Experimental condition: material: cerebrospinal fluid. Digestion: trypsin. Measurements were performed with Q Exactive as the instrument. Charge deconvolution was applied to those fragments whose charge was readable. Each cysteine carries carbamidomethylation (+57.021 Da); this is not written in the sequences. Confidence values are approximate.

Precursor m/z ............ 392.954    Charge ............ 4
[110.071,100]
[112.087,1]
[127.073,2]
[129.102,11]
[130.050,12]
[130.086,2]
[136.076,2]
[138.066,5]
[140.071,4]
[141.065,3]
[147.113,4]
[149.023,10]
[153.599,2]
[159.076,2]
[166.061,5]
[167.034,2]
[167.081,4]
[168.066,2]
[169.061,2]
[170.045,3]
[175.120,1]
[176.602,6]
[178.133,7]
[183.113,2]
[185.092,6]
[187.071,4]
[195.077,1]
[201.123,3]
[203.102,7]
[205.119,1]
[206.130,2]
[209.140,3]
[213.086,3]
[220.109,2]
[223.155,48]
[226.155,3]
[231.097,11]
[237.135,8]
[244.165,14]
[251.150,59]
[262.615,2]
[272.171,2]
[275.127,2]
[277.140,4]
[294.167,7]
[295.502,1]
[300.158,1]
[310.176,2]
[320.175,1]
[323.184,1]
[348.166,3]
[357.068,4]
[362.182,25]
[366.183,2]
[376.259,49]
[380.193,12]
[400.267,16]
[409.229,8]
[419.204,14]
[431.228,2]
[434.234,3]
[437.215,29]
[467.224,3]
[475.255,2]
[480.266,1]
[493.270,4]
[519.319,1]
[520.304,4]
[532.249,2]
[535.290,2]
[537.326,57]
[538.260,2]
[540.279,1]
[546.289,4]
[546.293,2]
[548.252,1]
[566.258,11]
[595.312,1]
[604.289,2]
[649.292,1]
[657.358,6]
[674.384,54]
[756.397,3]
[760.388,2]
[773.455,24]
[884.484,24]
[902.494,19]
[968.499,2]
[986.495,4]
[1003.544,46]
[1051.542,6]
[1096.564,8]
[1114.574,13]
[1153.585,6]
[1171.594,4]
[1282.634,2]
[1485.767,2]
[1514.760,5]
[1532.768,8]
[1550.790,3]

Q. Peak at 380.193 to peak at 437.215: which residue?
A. gap=57.022; residue=glycine (G); residue mass=57.021

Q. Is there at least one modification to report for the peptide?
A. Nope.

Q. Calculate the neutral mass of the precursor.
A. The neutral mass is 1567.787 Da, from (m/z − 1.00728) × 4.

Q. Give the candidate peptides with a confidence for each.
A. HIEGETEVHHRPK - very high, 99%

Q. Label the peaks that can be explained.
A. [(110.071, "imm(H)"), (112.087, "imm(R-NH3)"), (129.102, "y(1)-H2O"), (130.086, "y(1)-NH3"), (147.113, "y(1)"), (159.076, "int. EG-CO"), (169.061, "int. EG-H2O"), (187.071, "int. EG"), (203.102, "int. ET-CO"), (209.140, "int. VH-CO"), (213.086, "int. ET-H2O"), (223.155, "a(2)"), (226.155, "y(2)-H2O"), (231.097, "int. ET"), (237.135, "int. VH"), (244.165, "y(2)"), (251.150, "b(2)"), (275.127, "int. HH"), (294.167, "int. HR"), (300.158, "int. IEG"), (362.182, "b(3)-H2O"), (380.193, "b(3)"), (400.267, "y(3)"), (419.204, "b(4)-H2O"), (431.228, "int. HHR"), (437.215, "b(4)"), (467.224, "int. TEVH"), (493.270, "y(8)-H2O++"), (519.319, "y(4)-H2O"), (520.304, "y(4)-NH3"), (537.326, "y(4)"), (538.260, "a(5)"), (548.252, "b(5)-H2O"), (566.258, "b(5)"), (595.312, "y(10)++"), (649.292, "b(6)-H2O"), (657.358, "y(5)-NH3"), (674.384, "y(5)"), (773.455, "y(6)"), (884.484, "y(7)-H2O"), (902.494, "y(7)"), (1003.544, "y(8)"), (1114.574, "y(9)-H2O"), (1171.594, "y(10)-H2O")]

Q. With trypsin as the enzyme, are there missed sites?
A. No.

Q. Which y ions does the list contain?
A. y1, y2, y3, y4, y5, y6, y7, y8 and y10.